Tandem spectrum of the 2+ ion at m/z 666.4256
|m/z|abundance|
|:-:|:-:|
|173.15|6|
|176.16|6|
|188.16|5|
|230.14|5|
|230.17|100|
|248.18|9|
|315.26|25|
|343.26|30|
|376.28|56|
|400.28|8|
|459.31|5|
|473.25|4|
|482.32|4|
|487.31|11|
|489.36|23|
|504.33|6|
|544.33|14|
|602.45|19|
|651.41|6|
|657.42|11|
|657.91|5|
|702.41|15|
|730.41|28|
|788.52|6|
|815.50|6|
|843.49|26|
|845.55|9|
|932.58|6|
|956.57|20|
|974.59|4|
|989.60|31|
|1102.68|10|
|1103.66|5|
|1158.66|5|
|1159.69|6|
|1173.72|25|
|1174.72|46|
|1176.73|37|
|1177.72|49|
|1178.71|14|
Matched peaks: whole tag (230.17); y1+ (376.28); y7+ (989.60); b1+ (343.26); b5+ (730.41); b6+ (843.49); a1+ (315.26); y2+ (489.36); b7+ (956.57); y3+ (602.45); a5+ (702.41); b4+ (544.33); precursor-H2O++ (657.42); b3+ (487.31); y5+ (845.55); b2+ (400.28); y6+ (932.58); a6+ (815.50); y4+ (788.52); a3+ (459.31); precursor-NH3++ (657.91)
Matches:
* (tmt)-IGSGWLIK(tmt), confident
Chemical formula: C58[13C]8H108N12[15N]2O14 | Error: -0.9 ppm | Intensity explained: 64% | Bonds covered: 7 of 7 | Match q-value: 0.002 | Source protein: Peptidyl-prolyl cis-trans isomerase FKBP10 (Fkbp10, Q61576) | Location: 204-211 | Protein's organism: Mus musculus | Precursor neutral mass: 1330.837 Da

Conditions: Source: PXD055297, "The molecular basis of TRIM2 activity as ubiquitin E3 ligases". Species in the dataset: Homo sapiens and Mus musculus. Experimental condition: method: TMT isobaric labelling, high pH reversed-phase fractionation, nanoLC-MS/MS DDA; fraction: fraction 7. Peptides were generated by digestion with trypsin. Dissociation method: HCD.